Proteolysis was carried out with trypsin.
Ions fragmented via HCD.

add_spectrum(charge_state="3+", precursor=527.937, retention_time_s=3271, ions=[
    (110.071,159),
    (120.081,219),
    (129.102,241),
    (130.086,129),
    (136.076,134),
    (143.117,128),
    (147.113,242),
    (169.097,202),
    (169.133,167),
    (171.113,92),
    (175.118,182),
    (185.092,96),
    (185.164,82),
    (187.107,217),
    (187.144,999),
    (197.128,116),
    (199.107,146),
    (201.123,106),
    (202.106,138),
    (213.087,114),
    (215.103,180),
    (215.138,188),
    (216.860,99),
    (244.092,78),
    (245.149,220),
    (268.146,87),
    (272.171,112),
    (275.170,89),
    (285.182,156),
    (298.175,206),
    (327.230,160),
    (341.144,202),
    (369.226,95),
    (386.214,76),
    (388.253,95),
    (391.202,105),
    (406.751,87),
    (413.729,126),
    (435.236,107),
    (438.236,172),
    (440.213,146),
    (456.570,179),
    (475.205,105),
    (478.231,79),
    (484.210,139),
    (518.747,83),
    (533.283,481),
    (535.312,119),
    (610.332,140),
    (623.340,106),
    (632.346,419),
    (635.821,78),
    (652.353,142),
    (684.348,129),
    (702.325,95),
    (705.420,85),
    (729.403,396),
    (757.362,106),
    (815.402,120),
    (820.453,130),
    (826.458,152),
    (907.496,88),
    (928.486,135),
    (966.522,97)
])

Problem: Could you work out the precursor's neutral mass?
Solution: Mass (neutral) 1580.789 Da, computed as (m/z − 1.00728) × 3.

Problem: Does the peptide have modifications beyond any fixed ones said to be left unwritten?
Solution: Yes; oxidation on M13.

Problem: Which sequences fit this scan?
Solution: VDPDQVILSHSPM[+15.9949]K (confidence 0.99)

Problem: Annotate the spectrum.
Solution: 147.113 [y1 +K], 391.202 [y3 +PM[+15.9949]], 478.231 [y4 +S], 702.325 [y6 +SH], 815.402 [y7 +L], 928.486 [y8 +I], 635.821 [y11++ +DQV], 684.348 [y12++ +P], 456.570 [y12+++], 215.103 [b2 +VD], 129.102 [y1-H2O], 130.086 [y1-NH3], 652.353 [y12-CH4SO++], 187.107 [a2], 110.071 [imm. H]